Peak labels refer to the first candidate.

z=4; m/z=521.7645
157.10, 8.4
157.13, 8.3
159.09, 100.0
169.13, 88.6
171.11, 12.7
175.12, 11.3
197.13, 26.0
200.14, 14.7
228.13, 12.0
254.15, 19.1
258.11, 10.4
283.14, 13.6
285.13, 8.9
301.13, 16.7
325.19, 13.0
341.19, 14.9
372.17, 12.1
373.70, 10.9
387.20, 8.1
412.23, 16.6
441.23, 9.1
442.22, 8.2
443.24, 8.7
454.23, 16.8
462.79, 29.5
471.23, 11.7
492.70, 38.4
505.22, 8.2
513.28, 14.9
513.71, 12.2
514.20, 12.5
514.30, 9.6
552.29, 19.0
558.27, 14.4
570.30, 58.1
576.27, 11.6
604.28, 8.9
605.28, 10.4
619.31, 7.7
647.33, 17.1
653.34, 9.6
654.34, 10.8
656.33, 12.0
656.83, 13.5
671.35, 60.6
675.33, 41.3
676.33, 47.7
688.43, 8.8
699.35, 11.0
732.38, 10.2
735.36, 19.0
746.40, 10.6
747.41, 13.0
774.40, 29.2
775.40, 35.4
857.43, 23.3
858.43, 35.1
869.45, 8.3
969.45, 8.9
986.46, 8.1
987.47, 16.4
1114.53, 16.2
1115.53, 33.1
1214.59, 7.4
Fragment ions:
- y2, 341.19
- y3, 412.23
- y4, 513.28
- y5, 570.30
- y6, 671.35
- y7, 857.43
- y8, 986.46
- y10, 1114.53
- b2, 171.11
- b4, 471.23
- b6, 675.33
- b7, 774.40
- y5-H2O, 552.29
- y6-H2O, 653.34
- a6, 647.33
- a7, 746.40
- internal-VGA, 228.13
- internal-GVP, 254.15
- internal-GAE, 258.11
- internal-PVGA, 325.19
- internal-AYH, 372.17
- internal-HFGV, 441.23
- internal-PVGAE, 454.23
- internal-YHFG, 505.22
- W immonium, 159.09
Candidate peptides: {"VAYHFGVPVGAEWTGTAH(cam)K": "65%", "VAYHFGVPVGAEWTGTAHK(cam)": "10%"}
Localization is not certain.
Neutral mass: 2083.029 Da

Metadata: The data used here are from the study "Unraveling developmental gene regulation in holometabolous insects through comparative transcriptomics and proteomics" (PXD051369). The specimen is from Bombyx mori. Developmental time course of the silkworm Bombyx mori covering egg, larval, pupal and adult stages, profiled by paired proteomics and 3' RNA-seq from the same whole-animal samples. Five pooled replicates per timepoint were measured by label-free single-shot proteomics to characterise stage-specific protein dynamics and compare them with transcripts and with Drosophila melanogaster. Conditions of this sample: material: whole animal; time: egg, freshly laid (white); stage: egg. The proteins were cleaved with trypsin. Peptides were fragmented with HCD and the spectra were recorded on Orbitrap Exploris 480.